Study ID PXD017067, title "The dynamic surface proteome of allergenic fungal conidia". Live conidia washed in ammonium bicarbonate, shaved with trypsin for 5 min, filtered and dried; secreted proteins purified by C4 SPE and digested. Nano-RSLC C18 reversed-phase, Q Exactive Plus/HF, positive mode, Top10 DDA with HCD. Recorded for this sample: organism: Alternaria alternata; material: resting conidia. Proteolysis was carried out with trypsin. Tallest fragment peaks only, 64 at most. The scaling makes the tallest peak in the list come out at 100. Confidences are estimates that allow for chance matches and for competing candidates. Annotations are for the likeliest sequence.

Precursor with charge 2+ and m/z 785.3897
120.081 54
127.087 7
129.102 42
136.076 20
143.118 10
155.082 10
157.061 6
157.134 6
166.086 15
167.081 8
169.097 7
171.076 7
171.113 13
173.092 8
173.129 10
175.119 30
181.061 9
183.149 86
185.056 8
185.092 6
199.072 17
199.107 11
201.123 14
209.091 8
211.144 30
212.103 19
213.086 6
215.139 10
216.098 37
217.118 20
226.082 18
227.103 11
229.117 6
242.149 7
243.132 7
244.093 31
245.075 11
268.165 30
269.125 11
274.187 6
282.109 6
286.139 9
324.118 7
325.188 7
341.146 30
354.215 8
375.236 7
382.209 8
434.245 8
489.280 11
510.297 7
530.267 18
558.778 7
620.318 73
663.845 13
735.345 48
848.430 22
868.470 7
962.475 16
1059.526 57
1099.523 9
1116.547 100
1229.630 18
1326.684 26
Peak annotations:
* 175.119 = y1 +R
* 274.187 = y2 +V
* 375.236 = y3 +T
* 489.280 = y4 +N
* 620.318 = y5 +M
* 735.345 = y6 +D
* 848.430 = y7 +L
* 962.475 = y8 +N
* 1059.526 = y9 +P
* 530.267 = y9++
* 1116.547 = y10 +G
* 558.778 = y10++
* 1229.630 = y11 +L
* 1326.684 = y12 +P
* 663.845 = y12++
* 244.093 = b2 +NE
* 341.146 = b3 +P
* 1099.523 = y10-NH3
* 226.082 = b2-H2O
* 324.118 = b3-NH3
* 216.098 = a2
* 127.087 = int. GP-CO
* 143.118 = int. LG-CO
* 155.082 = int. GP
* 171.113 = int. LG
* 173.129 = int. TV-CO
* 183.149 = int. PL-CO
* 199.107 = int. EP-CO
* 201.123 = int. TV
* 209.091 = int. EP-H2O
* 211.144 = int. PL
* 212.103 = int. PN
* 227.103 = int. EP
* 229.117 = int. LD
* 268.165 = int. PLG
* 269.125 = int. GPN
* 325.188 = int. PNL
* 382.209 = int. LGPN
Top hit: NEPLGPNLDMNTVR
Confidence: 99%
Not ruled out: -
Mods: none; Mass error: +2.0 ppm; Neutral mass: 1568.765 Da; Peptide ends: one end was not made by the enzyme; Stretches of unproven order: N1-E2